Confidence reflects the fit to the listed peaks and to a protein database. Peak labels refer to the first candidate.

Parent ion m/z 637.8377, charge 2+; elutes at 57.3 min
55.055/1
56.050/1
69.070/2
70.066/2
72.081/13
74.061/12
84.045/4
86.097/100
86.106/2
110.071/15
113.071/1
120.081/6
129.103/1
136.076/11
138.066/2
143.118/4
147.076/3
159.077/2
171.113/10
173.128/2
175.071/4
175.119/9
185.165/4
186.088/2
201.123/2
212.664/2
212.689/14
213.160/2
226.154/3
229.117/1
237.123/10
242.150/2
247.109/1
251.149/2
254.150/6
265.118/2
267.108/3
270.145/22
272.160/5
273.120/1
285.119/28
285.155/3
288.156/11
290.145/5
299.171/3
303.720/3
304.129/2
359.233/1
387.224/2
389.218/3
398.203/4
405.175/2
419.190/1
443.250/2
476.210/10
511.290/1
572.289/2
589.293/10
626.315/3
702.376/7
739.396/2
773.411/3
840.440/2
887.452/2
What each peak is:
285.119 y(2) +HE
398.203 y(3) +I
511.290 y(4) +L
626.315 y(5) +D
739.396 y(6) +L
840.440 y(7) +T
171.113 b(2) +LG
272.160 b(3) +T
267.108 y(2)-H2O
572.289 y(10)-H2O^2
254.150 b(3)-H2O
143.118 a(2)
159.077 int GT
201.123 int LD-CO
229.117 int LD
237.123 int TY-CO
247.109 int TY-H2O
251.149 int IH
265.118 int TY
443.250 int TLDL
74.061 immonium T
84.045 immonium E-H2O
86.097 immonium L/I
110.071 immonium H
136.076 immonium Y
Rank 1: LGTYTLDLIHE, 0.99
Calculated monoisotopic mass: 1273.6554 Da
Precursor mass error: +4.3 ppm
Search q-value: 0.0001
Neutral mass: 1273.661 Da

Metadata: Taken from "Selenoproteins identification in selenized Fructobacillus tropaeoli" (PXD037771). The biological source of the sample is Fructobacillus tropaeoli. Protein digestion was performed with trypsin. Instrument = Q Exactive HF; fragmentation = HCD.